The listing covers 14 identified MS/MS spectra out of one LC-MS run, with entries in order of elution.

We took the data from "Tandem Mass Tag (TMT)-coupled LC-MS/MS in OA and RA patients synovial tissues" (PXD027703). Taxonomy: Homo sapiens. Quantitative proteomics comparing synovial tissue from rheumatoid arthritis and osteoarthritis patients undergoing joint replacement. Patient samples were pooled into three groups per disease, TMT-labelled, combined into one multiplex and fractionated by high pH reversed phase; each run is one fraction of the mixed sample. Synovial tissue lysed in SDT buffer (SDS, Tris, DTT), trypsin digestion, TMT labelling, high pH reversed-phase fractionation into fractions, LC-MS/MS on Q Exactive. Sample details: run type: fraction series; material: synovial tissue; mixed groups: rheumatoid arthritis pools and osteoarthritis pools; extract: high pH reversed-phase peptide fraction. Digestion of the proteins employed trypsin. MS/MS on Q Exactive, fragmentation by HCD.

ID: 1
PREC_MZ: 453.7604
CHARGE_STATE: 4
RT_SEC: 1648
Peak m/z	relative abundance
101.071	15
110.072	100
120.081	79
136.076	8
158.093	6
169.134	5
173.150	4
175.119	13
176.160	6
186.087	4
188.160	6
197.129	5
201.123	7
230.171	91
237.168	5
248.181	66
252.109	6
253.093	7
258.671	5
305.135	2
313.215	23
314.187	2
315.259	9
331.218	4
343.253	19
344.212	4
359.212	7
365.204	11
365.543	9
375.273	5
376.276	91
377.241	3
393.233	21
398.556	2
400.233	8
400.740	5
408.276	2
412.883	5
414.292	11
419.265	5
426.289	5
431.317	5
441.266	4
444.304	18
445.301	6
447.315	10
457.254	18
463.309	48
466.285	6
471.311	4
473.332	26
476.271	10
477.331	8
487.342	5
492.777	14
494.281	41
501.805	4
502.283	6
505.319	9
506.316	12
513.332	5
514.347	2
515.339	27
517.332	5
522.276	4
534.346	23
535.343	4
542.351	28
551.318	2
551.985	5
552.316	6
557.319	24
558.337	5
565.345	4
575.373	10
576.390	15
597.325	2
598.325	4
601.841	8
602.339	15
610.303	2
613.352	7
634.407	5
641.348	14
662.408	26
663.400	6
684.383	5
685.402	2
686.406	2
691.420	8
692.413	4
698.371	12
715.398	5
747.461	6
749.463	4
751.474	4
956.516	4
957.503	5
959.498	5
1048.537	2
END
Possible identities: {"(+229.16)-ITAFHNAHDLSK(+229.16)": "99%"}
Mods: a TMT 6/10/11-plex tag on the N-terminus and a TMT 6/10/11-plex tag on K12 | Monoisotopic mass: 1811.0096 Da | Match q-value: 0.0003
Assignments: 110.072 immonium H, 376.276 y1, 230.171 intact tag, 120.081 immonium F, 463.309 y2, 515.339 b3, 662.408 b4, 343.253 b1, 444.304 b2, 457.254 b6^2+, 576.390 y3, 492.777 b7^2+, 315.259 a1, 691.420 y4, 400.233 b5^2+, 445.301 y2-18, 426.289 b2-18, 487.342 a3, 412.883 b9^3+, 610.303 b9-17^2+

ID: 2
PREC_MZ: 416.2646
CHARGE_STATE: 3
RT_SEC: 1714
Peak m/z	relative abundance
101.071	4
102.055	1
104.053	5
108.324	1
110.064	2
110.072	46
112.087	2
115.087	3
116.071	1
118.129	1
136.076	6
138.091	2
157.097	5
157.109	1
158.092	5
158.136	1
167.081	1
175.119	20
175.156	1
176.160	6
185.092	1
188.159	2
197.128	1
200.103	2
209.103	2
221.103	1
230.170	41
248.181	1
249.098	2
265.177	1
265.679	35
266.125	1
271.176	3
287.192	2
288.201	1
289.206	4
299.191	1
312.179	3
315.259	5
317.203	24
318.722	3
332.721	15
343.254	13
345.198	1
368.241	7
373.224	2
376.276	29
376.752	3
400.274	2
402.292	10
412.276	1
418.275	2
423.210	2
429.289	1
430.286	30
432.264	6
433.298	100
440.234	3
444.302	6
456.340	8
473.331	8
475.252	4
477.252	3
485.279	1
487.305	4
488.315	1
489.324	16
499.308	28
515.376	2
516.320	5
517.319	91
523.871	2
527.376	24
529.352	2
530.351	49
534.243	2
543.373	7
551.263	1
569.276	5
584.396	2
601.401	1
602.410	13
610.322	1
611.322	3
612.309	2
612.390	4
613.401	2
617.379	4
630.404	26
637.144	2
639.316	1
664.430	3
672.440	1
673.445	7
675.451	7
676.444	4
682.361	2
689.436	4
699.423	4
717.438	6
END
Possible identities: {"(+229.16)-SLSLSPGK(+229.16)": "99%"}
Mods: a TMT 6/10/11-plex tag on the N-terminus and a TMT 6/10/11-plex tag on K8 | Monoisotopic mass: 1245.7698 Da | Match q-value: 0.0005
Assignments: 433.298 y2, 517.319 b3, 530.351 y3, 230.170 intact tag, 265.679 y3^2+, 430.286 b2, 376.276 y1, 499.308 b3-18, 630.404 b4, 317.203 b1, 489.324 a3, 602.410 a4, 402.292 a2, 717.438 b5, 157.097 int. SP-28, 612.390 b4-18, 617.379 y4, 289.206 a1, 689.436 a5, 699.423 b5-18, 412.276 b2-18, 167.081 int. SP-18, 185.092 int. SP

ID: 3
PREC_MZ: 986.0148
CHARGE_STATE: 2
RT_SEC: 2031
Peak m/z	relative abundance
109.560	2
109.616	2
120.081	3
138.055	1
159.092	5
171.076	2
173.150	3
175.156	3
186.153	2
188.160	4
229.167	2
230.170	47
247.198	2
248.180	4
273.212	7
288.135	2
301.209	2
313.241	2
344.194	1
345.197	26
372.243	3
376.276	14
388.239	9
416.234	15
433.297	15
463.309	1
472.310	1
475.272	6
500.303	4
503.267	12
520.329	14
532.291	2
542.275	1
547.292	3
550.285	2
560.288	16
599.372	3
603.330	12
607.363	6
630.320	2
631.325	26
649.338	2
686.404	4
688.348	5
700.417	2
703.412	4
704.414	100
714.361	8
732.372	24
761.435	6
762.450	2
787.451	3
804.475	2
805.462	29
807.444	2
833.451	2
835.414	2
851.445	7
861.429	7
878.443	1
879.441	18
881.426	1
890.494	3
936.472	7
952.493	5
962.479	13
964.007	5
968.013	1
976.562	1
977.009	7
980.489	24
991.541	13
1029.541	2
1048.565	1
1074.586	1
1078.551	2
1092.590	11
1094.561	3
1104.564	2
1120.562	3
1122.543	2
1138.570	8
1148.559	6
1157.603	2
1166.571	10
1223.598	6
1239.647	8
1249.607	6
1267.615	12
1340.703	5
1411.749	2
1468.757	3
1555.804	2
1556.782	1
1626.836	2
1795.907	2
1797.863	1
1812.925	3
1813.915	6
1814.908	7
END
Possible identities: {"(+229.16)-DASGATFTWTPSSGK(+229.16)": "99%"}
Mods: a TMT 6/10/11-plex tag on the N-terminus and a TMT 6/10/11-plex tag on K15 | Monoisotopic mass: 1970.0151 Da | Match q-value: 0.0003
Assignments: 704.414 y5, 230.170 intact tag, 805.462 y6, 345.197 b1, 631.325 b5, 732.372 b6, 980.489 b8, 879.441 b7, 560.288 b4, 416.234 b2, 433.297 y2, 520.329 y3, 376.276 y1, 962.479 b8-18, 991.541 y7, 503.267 b3, 603.330 a5, 1267.615 b10, 1092.590 y8, 1166.571 b9, 388.239 a2, 1138.570 a9, 1239.647 y9, 714.361 b6-18, 851.445 a7, 977.009 precursor-18^2+, 861.429 b7-18, 607.363 y4, 475.272 a3, 1249.607 b10-18, 1148.559 b9-18, 1340.703 y10, 159.092 immonium W, 952.493 a8, 686.404 y5-18, 787.451 y6-18, 120.081 immonium F, 1468.757 y12, 1626.836 y14, 1555.804 y13, 288.135 int. TW, 532.291 a4, 1411.749 y11, 1074.586 y8-18, 542.275 b4-18

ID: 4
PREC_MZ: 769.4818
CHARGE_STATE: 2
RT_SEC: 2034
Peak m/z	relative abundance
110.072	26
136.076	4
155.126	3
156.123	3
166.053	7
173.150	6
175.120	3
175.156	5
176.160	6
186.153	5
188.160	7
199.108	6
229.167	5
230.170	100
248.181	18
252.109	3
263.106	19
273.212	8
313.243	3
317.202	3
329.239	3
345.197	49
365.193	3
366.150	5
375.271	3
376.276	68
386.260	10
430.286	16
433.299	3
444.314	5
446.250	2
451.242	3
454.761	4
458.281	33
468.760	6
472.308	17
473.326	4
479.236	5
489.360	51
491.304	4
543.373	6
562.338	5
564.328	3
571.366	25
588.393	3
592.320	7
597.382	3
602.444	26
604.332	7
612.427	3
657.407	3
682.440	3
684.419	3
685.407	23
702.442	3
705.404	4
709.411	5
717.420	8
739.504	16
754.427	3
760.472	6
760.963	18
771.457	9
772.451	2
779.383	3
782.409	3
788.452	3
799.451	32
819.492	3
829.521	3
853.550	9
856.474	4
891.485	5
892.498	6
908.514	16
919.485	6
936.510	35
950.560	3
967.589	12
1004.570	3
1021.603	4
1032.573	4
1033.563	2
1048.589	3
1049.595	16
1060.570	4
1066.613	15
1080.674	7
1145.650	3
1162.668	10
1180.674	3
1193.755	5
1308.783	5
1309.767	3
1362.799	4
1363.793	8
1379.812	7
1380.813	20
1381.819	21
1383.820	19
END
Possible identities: {"(+229.16)-DLLNNHILK(+229.16)": "90%"}
Mods: a TMT 6/10/11-plex tag on the N-terminus and a TMT 6/10/11-plex tag on K9 | Monoisotopic mass: 1536.9394 Da | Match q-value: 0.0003
Assignments: 230.170 intact tag, 376.276 y1, 489.360 y2, 345.197 b1, 936.510 b6, 458.281 b2, 799.451 b5, 110.072 immonium H, 602.444 y3, 571.366 b3, 685.407 b4, 760.963 precursor-17^2+, 739.504 y4, 908.514 a6, 1049.595 b7, 430.286 a2, 967.589 y6, 1162.668 b8, 771.457 a5, 853.550 y5, 1080.674 y7, 543.373 a3, 468.760 b6^2+, 919.485 b6-17, 760.472 precursor-18^2+, 479.236 int. LNNH, 1193.755 y8, 366.150 int. NNH, 1021.603 a7, 1032.573 b7-17, 252.109 int. NH, 365.193 int. NHI, 1145.650 b8-17, 950.560 y6-17, 317.202 a1, 597.382 y8^2+

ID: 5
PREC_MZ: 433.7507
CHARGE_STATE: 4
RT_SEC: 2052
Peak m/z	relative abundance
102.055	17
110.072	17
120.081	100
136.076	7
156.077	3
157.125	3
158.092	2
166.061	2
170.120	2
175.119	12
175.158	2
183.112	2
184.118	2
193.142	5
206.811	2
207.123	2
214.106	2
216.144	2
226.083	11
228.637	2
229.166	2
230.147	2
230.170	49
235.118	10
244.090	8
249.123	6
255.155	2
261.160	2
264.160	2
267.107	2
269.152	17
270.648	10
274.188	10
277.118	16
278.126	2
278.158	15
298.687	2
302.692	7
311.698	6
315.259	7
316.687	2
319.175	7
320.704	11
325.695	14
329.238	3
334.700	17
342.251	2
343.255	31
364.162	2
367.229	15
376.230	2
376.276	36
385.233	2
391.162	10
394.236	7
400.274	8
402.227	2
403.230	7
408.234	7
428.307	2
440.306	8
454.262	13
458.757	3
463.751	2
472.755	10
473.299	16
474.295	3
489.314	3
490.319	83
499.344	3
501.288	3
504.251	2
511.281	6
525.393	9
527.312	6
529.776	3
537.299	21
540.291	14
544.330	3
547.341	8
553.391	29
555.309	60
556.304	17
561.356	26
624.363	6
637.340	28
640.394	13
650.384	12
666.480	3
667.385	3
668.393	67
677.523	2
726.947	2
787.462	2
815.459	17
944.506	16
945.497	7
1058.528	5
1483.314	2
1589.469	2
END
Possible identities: {"(+229.16)-HSTIFENLANK(+229.16)": "99%"}
Mods: a TMT 6/10/11-plex tag on the N-terminus and a TMT 6/10/11-plex tag on K11 | Monoisotopic mass: 1730.9721 Da | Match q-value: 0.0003
Assignments: 120.081 immonium F, 490.319 y2, 668.393 b4, 555.309 b3, 230.170 intact tag, 376.276 y1, 561.356 y3, 537.299 b3-18, 110.072 immonium H, 815.459 b5, 102.055 immonium E, 269.152 b3-18^2+, 334.700 b4^2+, 944.506 b6, 277.118 int. FE, 367.229 b1, 278.158 b3^2+, 325.695 b4-18^2+, 640.394 a4, 454.262 b2, 650.384 b4-18, 226.083 int. EN-18, 472.755 b6^2+, 391.162 int. FEN, 244.090 int. EN, 408.234 b5^2+, 249.123 int. FE-28, 527.312 a3, 544.330 y3-17, 529.776 b7^2+, 787.462 a5, 261.160 int. IF, 463.751 b6-18^2+, 184.118 b1^2+

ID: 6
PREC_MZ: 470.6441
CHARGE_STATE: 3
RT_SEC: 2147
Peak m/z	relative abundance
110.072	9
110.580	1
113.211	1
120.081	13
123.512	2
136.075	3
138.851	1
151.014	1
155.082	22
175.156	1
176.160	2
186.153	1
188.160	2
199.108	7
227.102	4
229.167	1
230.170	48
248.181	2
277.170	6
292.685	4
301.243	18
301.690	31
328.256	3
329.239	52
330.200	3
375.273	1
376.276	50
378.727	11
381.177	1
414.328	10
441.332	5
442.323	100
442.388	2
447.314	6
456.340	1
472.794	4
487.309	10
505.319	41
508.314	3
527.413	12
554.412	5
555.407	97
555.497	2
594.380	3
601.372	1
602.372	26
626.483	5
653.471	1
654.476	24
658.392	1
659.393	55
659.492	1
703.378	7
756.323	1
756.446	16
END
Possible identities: {"(+229.16)-VLLVPGPEK(+229.16)": "99%"}
Mods: a TMT 6/10/11-plex tag on the N-terminus and a TMT 6/10/11-plex tag on K9 | Monoisotopic mass: 1408.9059 Da | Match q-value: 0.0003
Assignments: 442.323 b2, 555.407 b3, 659.393 y4, 329.239 b1, 376.276 y1, 230.170 intact tag, 505.319 y2, 301.690 y3^2+, 602.372 y3, 654.476 b4, 155.082 int. PG, 301.243 a1, 756.446 y5, 527.413 a3, 378.727 y5^2+, 487.309 y2-18, 414.328 a2, 199.108 int. PE-28, 626.483 a4, 292.685 y3-18^2+, 227.102 int. PE, 330.200 y4^2+, 381.177 int. PGPE

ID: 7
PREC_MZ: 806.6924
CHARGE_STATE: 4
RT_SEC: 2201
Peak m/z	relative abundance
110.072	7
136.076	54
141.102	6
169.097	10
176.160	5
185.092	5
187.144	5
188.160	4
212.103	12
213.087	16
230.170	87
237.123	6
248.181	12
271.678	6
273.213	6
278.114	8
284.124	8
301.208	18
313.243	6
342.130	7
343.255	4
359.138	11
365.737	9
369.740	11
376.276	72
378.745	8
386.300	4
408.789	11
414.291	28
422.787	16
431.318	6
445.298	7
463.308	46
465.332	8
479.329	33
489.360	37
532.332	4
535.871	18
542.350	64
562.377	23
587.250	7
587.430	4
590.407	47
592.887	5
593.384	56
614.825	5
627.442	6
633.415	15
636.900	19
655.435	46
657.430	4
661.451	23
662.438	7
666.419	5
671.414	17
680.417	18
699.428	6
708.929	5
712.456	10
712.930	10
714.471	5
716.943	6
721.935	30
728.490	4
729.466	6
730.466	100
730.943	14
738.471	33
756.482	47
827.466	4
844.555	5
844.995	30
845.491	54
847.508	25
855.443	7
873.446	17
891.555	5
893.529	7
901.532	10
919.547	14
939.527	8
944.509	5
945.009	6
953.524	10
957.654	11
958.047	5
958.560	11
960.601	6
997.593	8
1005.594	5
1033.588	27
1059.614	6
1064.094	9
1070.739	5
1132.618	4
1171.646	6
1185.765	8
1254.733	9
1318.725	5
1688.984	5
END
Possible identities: {"(+229.16)-AIQLTYNPDESSK(+229.16)PNM(+15.99)IDAATLK(+229.16)": "99%"}
Mods: a TMT 6/10/11-plex tag on the N-terminus, a TMT 6/10/11-plex tag on K13, oxidation on M16 and a TMT 6/10/11-plex tag on K23 | Monoisotopic mass: 3222.7415 Da | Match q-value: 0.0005
Assignments: 230.170 intact tag, 376.276 y1, 542.350 b3, 136.076 immonium Y, 756.482 b5, 590.407 y3, 655.435 b4, 489.360 y2, 738.471 b5-18, 414.291 b2, 1033.588 b7, 847.508 y6, 661.451 y4, 301.208 b1, 873.446 int. PDESSK(+229.16), 919.547 b6, 359.138 int. PNM(+15.99), 901.532 b6-18, 953.524 b13^2+, 1254.733 y10-64, 342.130 int. PDE, 587.250 int. PNM(+15.99)ID, 627.442 a4, 273.213 a1, 945.009 b13-17^2+, 960.601 y7, 891.555 a6, 944.509 b13-18^2+, 714.471 y5-18, 1005.594 a7, 1318.725 y10, 386.300 a2, 728.490 a5, 532.332 int. SSK(+229.16)

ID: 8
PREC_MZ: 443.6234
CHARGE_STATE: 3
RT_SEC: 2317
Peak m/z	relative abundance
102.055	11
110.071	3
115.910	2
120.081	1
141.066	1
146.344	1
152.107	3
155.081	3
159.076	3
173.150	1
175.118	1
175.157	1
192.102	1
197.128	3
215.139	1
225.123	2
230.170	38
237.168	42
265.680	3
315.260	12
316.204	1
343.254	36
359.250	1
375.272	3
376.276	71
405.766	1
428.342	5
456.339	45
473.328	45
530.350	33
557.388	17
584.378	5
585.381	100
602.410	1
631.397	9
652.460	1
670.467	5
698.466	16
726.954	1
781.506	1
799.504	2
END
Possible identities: {"(+229.16)-LLELTGPK(+229.16)": "99%"}
Mods: a TMT 6/10/11-plex tag on the N-terminus and a TMT 6/10/11-plex tag on K8 | Monoisotopic mass: 1327.8481 Da | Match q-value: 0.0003
Assignments: 585.381 b3, 376.276 y1, 456.339 b2, 473.328 y2, 237.168 y2^2+, 230.170 intact tag, 343.254 b1, 530.350 y3, 557.388 a3, 698.466 b4, 315.260 a1, 102.055 immonium E, 631.397 y4, 428.342 a2, 670.467 a4, 197.128 int. LT-18, 159.076 int. TG, 265.680 y3^2+, 155.081 int. GP, 316.204 y4^2+, 359.250 y1-17, 215.139 int. LT, 781.506 b5-18, 141.066 int. TG-18

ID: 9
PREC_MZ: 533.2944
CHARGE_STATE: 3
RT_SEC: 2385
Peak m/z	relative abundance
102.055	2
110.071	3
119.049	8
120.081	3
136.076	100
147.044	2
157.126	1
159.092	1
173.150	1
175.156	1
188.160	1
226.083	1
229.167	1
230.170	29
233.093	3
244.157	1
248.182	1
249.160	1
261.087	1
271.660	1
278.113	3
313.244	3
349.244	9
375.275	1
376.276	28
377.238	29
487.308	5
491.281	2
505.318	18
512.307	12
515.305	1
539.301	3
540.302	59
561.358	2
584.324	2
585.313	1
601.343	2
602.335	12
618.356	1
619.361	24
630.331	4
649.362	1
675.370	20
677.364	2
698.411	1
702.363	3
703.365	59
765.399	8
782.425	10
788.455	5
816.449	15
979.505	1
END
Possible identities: {"(+229.16)-FYYIYNEK(+229.16)": "99%"}
Mods: a TMT 6/10/11-plex tag on the N-terminus and a TMT 6/10/11-plex tag on K8 | Monoisotopic mass: 1596.8594 Da | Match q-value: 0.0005
Assignments: 136.076 immonium Y, 540.302 b2, 703.365 b3, 230.170 intact tag, 377.238 b1, 376.276 y1, 619.361 y3, 675.370 a3, 505.318 y2, 816.449 b4, 602.335 y3-17, 512.307 a2, 782.425 y4, 349.244 a1, 765.399 y4-17, 487.308 y2-18, 788.455 a4, 120.081 immonium F, 278.113 int. YN, 102.055 immonium E, 244.157 y2-18^2+, 979.505 b5

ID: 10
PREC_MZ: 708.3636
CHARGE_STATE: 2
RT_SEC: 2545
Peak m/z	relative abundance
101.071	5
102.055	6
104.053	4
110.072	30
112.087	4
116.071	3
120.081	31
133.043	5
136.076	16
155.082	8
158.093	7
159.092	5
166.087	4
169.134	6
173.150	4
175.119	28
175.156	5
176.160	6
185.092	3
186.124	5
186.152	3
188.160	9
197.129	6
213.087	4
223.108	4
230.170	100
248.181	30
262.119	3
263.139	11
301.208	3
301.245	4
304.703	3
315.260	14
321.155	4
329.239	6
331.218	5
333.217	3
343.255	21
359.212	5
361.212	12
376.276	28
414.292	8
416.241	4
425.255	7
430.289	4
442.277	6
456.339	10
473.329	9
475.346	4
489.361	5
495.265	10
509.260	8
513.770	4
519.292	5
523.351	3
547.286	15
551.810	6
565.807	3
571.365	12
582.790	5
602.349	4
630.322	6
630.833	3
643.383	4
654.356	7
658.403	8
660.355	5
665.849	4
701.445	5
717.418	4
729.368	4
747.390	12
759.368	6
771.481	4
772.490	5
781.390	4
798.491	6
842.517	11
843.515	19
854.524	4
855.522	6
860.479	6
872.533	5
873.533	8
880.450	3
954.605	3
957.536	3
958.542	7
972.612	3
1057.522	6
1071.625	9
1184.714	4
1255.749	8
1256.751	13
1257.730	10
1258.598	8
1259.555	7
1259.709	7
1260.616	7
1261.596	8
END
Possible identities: {"(+229.16)-EGMLSIMSYR": "90%"}
Mods: a TMT 6/10/11-plex tag on the N-terminus | Monoisotopic mass: 1414.7151 Da | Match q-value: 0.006
Assignments: 230.170 intact tag, 175.119 y1, 136.076 immonium Y, 747.390 b5, 158.093 y1-17, 860.479 b6, 102.055 immonium E, 1057.522 y9, 660.355 b4, 331.218 a1, 359.212 b1, 112.087 immonium R-17, 416.241 b2, 104.053 immonium M, 321.155 y2-17, 729.368 b5-18

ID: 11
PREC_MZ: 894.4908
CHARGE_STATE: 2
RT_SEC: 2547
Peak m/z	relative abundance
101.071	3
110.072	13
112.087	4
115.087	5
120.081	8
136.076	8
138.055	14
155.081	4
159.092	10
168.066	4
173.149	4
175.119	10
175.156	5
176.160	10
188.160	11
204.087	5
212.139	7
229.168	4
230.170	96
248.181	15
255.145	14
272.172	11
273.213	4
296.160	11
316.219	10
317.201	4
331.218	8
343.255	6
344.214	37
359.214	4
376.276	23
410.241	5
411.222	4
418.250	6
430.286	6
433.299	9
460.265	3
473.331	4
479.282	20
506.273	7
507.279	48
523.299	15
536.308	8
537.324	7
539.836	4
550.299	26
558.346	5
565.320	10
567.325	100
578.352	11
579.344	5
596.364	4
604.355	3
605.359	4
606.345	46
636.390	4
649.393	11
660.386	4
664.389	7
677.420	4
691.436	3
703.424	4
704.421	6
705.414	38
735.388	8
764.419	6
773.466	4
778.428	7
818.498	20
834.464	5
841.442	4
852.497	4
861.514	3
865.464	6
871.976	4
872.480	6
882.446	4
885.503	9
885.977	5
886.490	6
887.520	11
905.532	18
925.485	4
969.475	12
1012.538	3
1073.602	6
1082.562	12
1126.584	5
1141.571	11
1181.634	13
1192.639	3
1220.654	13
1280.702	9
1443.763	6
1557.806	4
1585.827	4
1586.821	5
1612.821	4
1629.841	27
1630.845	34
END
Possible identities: {"(+229.16)-NYVVLSWEPPTPR selected as M+1": "90%"}
Mods: a TMT 6/10/11-plex tag on the N-terminus | Monoisotopic mass: 1785.9617 Da
Assignments: 567.325 y5, 230.170 intact tag, 507.279 b2, 606.345 b3, 705.414 b4, 344.214 b1, 550.299 y5-17, 479.282 a2, 818.498 b5, 905.532 b6, 255.145 y2-17, 1220.654 b8, 1181.634 y10, 969.475 y8, 1082.562 y9, 887.520 b6-18, 296.160 int. PPT, 272.172 y2, 578.352 a3, 316.219 a1, 175.119 y1, 159.092 immonium W, 1280.702 y11, 136.076 immonium Y, 1443.763 y12, 1073.602 b7-18, 677.420 a4, 882.446 y7, 112.087 immonium R-17

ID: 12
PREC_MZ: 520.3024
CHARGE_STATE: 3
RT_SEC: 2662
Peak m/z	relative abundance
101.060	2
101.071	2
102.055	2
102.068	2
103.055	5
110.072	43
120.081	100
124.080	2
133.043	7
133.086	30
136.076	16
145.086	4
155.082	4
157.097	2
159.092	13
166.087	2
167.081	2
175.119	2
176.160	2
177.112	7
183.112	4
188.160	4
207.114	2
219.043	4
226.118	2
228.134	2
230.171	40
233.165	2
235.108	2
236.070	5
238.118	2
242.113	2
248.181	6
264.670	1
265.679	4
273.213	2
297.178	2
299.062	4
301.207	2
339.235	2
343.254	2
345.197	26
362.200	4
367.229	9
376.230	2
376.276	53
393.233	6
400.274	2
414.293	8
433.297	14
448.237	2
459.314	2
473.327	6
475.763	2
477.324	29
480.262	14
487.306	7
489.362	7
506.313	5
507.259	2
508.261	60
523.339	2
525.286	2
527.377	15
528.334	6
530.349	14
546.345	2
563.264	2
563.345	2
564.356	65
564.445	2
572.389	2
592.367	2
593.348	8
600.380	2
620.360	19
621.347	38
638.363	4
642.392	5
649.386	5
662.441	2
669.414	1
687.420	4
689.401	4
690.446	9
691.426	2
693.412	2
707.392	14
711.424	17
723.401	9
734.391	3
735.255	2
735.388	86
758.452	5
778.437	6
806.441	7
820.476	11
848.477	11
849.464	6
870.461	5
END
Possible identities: {"(+229.16)-DYINLFSTK(+229.16)": "99%"}
Mods: a TMT 6/10/11-plex tag on the N-terminus and a TMT 6/10/11-plex tag on K9 | Monoisotopic mass: 1557.8808 Da | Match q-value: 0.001
Assignments: 120.081 immonium F, 735.388 b4, 564.356 y3, 508.261 b2, 376.276 y1, 230.171 intact tag, 621.347 b3, 477.324 y2, 345.197 b1, 711.424 y4, 136.076 immonium Y, 480.262 a2, 707.392 a4, 848.477 b5, 820.476 a5, 593.348 a3, 546.345 y3-18, 207.114 int. FS-28, 459.314 y2-18, 693.412 y4-18, 228.134 int. IN, 235.108 int. FS
Likely interfering peptide: (+229.16)-GLSLSALQDLC(+57.02)R (3+), giving 175.119 y1, 400.274 b2, 448.237 y3, 487.306 b3, 563.264 y4, 687.420 b5

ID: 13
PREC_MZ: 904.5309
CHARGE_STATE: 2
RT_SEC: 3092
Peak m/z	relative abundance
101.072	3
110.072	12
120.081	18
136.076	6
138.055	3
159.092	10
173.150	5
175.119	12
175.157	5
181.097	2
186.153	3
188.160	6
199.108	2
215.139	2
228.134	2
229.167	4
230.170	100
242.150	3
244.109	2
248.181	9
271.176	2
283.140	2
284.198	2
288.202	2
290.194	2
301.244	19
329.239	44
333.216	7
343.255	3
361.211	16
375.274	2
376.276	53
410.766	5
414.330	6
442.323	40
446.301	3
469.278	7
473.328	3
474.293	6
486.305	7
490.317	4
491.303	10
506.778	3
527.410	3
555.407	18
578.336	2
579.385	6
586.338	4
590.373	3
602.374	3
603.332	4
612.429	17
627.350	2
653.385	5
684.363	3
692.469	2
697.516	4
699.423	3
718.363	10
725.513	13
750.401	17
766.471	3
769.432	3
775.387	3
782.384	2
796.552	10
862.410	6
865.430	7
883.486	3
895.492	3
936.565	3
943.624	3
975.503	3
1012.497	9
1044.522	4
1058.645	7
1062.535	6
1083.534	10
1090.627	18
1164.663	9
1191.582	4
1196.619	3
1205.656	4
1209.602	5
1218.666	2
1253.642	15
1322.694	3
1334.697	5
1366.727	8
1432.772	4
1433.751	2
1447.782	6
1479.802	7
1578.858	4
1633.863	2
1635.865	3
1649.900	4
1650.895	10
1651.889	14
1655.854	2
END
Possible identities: {"(+229.16)-VIIGLAFDC(+57.02)VDK(+229.16)": "90%"}
Mods: a TMT 6/10/11-plex tag on the N-terminus, carbamidomethylation on C9 and a TMT 6/10/11-plex tag on K12 | Monoisotopic mass: 1807.0319 Da | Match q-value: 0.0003
Assignments: 230.170 intact tag, 376.276 y1, 329.239 b1, 442.323 b2, 301.244 a1, 120.081 immonium F, 555.407 b3, 612.429 b4, 750.401 y4, 1253.642 y9, 725.513 b5, 796.552 b6, 1083.534 y7, 491.303 y2, 1012.497 y6, 1366.727 y10, 865.430 y5, 1479.802 y11, 1058.645 b8, 414.330 a2, 697.516 a5, 1432.772 b11, 1196.619 y8, 590.373 y3, 527.410 a3, 242.150 int. GLA, 943.624 b7, 284.198 int. IIG, 1218.666 b9

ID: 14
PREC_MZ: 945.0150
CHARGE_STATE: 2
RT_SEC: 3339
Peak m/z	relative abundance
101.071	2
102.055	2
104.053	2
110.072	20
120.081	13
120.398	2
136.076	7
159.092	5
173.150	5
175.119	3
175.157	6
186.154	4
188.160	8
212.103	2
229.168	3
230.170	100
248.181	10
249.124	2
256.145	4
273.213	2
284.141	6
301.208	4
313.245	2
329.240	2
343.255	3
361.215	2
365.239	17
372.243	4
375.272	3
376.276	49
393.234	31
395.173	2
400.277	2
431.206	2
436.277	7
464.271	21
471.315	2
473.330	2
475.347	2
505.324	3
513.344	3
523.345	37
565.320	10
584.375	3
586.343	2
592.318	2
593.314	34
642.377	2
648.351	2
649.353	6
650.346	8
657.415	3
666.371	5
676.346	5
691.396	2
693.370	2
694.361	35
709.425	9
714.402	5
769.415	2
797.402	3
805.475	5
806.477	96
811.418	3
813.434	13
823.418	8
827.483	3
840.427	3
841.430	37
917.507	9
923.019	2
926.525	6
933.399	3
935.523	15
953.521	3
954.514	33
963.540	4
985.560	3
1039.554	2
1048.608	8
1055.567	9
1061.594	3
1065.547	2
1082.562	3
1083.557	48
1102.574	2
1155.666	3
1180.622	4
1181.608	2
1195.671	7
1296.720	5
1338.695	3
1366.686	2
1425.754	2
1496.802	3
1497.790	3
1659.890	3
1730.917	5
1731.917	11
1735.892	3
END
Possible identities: {"(+229.16)-YAETFLEPWFK(+229.16)": "99%"}
Mods: a TMT 6/10/11-plex tag on the N-terminus and a TMT 6/10/11-plex tag on K11 | Monoisotopic mass: 1888.0177 Da | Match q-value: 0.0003
Assignments: 230.170 intact tag, 806.477 y4, 376.276 y1, 1083.557 b7, 523.345 y2, 841.430 b5, 694.361 b4, 593.314 b3, 954.514 b6, 393.234 b1, 464.271 b2, 365.239 a1, 935.523 y5, 120.081 immonium F, 813.434 a5, 565.320 a3, 917.507 y5-18, 709.425 y3, 1055.567 a7, 1048.608 y6, 823.418 b5-18, 136.076 immonium Y, 1195.671 y7, 436.277 a2, 284.141 int. PW, 926.525 a6, 666.371 a4, 1296.720 y8, 159.092 immonium W, 676.346 b4-18, 256.145 int. PW-28, 1496.802 y10, 1338.695 a9, 1425.754 y9, 1366.686 b9, 431.206 int. PWF, 1065.547 b7-18, 102.055 immonium E, 249.124 int. TF
Likely interfering peptide: (+229.16)-AAVENLPTFLVELSR (2+), giving 175.119 y1, 372.243 b2, 471.315 b3, 714.402 b5, 827.483 b6, 1061.594 y9